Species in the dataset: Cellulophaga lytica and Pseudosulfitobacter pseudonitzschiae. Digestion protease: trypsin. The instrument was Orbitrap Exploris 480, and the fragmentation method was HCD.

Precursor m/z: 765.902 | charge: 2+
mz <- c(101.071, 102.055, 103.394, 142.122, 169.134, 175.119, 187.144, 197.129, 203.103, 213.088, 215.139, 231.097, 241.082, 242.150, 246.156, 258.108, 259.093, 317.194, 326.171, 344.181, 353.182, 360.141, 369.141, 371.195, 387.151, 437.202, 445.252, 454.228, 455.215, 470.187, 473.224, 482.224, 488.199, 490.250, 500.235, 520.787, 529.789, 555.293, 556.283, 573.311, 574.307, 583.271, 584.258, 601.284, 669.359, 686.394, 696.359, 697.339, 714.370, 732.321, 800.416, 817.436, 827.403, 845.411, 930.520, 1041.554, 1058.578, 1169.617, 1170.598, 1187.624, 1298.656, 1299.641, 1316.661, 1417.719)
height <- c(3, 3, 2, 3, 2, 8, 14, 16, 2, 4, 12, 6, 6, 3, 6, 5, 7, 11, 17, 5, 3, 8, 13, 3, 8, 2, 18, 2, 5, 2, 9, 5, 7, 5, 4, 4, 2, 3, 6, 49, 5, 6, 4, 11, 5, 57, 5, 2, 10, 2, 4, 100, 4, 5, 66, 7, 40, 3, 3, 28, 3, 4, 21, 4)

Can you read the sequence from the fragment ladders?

Taking the precursor at m/z 765.902 with its charge of 2+, we get a neutral mass of 1529.789 Da.

With water plus a proton (19.018) as the starting point, the y ladder from the C-terminus reads:
y1 175.119: +156.101 = R
y2 246.156: +71.037 = A
y3 317.194: +71.038 = A
y4 445.252: +128.058 = Q
y5 573.311: +128.059 = Q
y6 686.394: +113.083 = L/I
y7 817.436: +131.042 = M
y8 930.520: +113.084 = L/I
y9 1058.578: +128.058 = Q
y10 1187.624: +129.046 = E
y11 1316.661: +129.037 = E
y12 1417.719: +101.058 = T
Step from the last y ion to MH+: 113.08 = L/I

In the b series, reading runs from the N-terminus and begins at a proton (1.007):
b2 215.139: +214.132 = a gap that could be L/I + T
b3 344.181: +129.042 = E
b4 473.224: +129.043 = E
b5 601.284: +128.060 = Q
b6 714.370: +113.086 = L/I
b7 845.411: +131.041 = M

The peptide assignment is LTEEQLMIQQAAR, for which the calculated mass is 1529.787 Da. Note that the steps do not separate L from I.

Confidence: high, 99%
Fragment assignments: y1 175.119, y2 246.156, y3 317.194, y4 445.252, y5 573.311, y6 686.394, y7 817.436, y8 930.520, y9 1058.578, y9²⁺ 529.789, y10 1187.624, y11 1316.661, y12 1417.719, b2 215.139, b3 344.181, b4 473.224, b5 601.284, b6 714.370, b7 845.411, y5-NH3 556.283, y7-NH3 800.416, y9-NH3 1041.554, y10-H2O 1169.617, y10-NH3 1170.598, y11-H2O 1298.656, y11-NH3 1299.641, b2-H2O 197.129, b3-H2O 326.171, b4-H2O 455.215, b5-H2O 583.271, b5-NH3 584.258, b6-H2O 696.359, b6-NH3 697.339, b7-H2O 827.403, a2 187.144, int. TE-CO 203.103, int. TE-H2O 213.088, int. TE 231.097, int. EE-H2O 241.082, int. QL 242.150, int. EQ 258.108, int. EE 259.093, int. EQL-H2O 353.182, int. TEE 360.141, int. EEQ-H2O 369.141, int. EQL 371.195, int. EEQ 387.151, int. TEEQ 488.199, int. EEQL 500.235, imm. Q 101.071, imm. E 102.055